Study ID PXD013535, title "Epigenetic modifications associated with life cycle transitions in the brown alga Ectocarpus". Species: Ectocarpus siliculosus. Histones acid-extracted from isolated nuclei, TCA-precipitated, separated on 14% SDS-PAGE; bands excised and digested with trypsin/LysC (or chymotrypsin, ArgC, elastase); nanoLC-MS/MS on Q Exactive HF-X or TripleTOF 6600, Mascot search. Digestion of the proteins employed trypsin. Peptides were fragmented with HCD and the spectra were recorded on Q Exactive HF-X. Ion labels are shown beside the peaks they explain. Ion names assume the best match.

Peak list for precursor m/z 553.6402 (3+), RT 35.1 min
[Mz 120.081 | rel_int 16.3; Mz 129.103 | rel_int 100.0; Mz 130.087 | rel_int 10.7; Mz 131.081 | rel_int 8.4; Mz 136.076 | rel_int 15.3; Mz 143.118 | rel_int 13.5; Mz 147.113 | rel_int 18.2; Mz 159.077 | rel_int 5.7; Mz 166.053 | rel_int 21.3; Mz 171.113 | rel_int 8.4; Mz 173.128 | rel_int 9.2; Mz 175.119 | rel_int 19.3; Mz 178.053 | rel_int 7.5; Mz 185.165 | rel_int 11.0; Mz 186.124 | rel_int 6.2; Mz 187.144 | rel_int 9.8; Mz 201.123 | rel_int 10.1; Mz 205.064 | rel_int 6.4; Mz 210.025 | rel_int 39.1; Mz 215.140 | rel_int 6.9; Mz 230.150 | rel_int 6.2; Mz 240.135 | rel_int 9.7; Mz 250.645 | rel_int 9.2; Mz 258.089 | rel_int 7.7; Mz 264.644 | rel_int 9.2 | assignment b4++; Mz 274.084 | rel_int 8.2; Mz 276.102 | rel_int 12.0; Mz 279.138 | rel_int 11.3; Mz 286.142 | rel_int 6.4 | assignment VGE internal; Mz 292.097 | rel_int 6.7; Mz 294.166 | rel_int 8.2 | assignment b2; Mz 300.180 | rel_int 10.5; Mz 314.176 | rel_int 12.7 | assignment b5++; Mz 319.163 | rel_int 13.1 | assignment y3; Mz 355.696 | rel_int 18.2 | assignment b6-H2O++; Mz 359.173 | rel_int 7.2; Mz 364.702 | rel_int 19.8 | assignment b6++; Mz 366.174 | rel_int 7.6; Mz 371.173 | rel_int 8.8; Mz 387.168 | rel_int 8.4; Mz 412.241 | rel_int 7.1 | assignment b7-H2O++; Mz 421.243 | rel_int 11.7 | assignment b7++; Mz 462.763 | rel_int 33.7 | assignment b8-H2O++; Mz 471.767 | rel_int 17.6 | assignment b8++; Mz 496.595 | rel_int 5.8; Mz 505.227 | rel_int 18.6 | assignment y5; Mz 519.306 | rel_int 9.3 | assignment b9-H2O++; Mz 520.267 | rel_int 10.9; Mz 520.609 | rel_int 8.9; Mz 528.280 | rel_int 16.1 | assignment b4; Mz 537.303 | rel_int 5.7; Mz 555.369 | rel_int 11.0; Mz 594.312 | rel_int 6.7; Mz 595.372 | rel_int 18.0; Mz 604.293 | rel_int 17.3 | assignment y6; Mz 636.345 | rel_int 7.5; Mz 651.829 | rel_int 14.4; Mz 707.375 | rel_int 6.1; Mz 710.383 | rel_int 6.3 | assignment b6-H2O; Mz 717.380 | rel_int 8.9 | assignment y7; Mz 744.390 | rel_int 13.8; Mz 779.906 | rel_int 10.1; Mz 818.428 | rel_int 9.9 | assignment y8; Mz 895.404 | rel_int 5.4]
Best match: HRPHVTLTLVGEKGD
How sure: confident
Formula: C72H119N23O22 | Error: +5.3 ppm | Bonds covered: 9 of 14 | Organism: Ectocarpus siliculosus | Termini: one end was not made by the enzyme | Residues the ladder does not order: H1-R2, P3-H4, G11-E12, K13-D15